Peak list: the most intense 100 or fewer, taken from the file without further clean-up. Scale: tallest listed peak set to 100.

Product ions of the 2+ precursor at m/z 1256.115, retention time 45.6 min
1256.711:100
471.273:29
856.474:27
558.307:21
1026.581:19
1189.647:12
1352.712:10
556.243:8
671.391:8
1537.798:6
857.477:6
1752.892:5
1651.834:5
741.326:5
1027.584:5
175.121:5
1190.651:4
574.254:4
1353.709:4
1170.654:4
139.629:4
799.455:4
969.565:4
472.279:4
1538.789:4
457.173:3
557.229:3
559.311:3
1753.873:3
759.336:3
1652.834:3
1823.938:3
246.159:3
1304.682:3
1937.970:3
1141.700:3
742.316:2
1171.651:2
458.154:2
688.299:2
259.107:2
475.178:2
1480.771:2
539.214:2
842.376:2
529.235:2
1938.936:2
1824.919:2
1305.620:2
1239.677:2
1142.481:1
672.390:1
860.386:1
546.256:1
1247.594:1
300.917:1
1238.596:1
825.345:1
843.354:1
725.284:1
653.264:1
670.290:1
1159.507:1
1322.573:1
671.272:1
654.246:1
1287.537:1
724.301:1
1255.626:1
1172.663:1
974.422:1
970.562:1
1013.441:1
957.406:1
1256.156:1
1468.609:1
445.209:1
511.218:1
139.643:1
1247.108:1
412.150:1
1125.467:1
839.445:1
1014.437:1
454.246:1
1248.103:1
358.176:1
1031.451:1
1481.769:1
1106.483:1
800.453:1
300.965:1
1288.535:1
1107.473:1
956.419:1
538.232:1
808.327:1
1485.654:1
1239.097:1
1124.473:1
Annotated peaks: 175.121 y1, 246.159 y2, 471.273 y4, 558.307 y5, 671.391 y6, 799.455 y7, 856.474 y8, 969.565 y9, 1026.581 y10, 1189.647 y11, 1352.712 y12, 1480.771 y13, 1537.798 y14, 1651.834 y15, 1752.892 y16, 1823.938 y17, 1937.970 y18, 574.254 b6, 688.299 b7, 759.336 b8, 860.386 b9, 974.422 b10, 1031.451 b11, 1159.507 b12, 1322.573 b13, 1485.654 b14, 454.246 y4-NH3, 839.445 y8-NH3, 457.173 b5-H2O, 458.154 b5-NH3, 556.243 b6-H2O, 557.229 b6-NH3, 670.290 b7-H2O, 671.272 b7-NH3, 741.326 b8-H2O, 742.316 b8-NH3, 842.376 b9-H2O, 843.354 b9-NH3, 956.419 b10-H2O, 957.406 b10-NH3, 1013.441 b11-H2O, 1142.481 b12-NH3, 1468.609 b14-NH3, 546.256 a6, 1247.108 prec-H2O 2+, 1247.594 prec-NH3 2+, 259.107 SGN internal, 358.176 SGNV internal, 472.279 y4 M+1, 559.311 y5 M+1, 672.390 y6 M+1, 800.453 y7 M+1, 857.477 y8 M+1, 970.562 y9 M+1, 1014.437 b11-H2O M+1, 1027.584 y10 M+1, 1190.651 y11 M+1, 1248.103 prec-NH3 2+ M+1, 1353.709 y12 M+1, 1481.769 y13 M+1, 1538.789 y14 M+1, 1652.834 y15 M+1
Peptide: ESSGNVNATNGQYYGIGQLSPQAR
Assignment confidence: 99%
Next best: none
PTMs: none
Elemental formula: C105H163N33O39
Calculated mass: 2510.1786 Da
Intensity explained: 63%
Cleavages seen: 17 of 23
Neutral mass: 2510.215 Da

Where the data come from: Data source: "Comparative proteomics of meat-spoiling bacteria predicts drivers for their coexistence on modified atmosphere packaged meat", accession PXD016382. Sample conditions: material: bacterial cells; medium: meat simulation medium; time: exponential growth phase. The protease used was trypsin. Peptides were fragmented with HCD and the spectra were recorded on Q Exactive HF-X.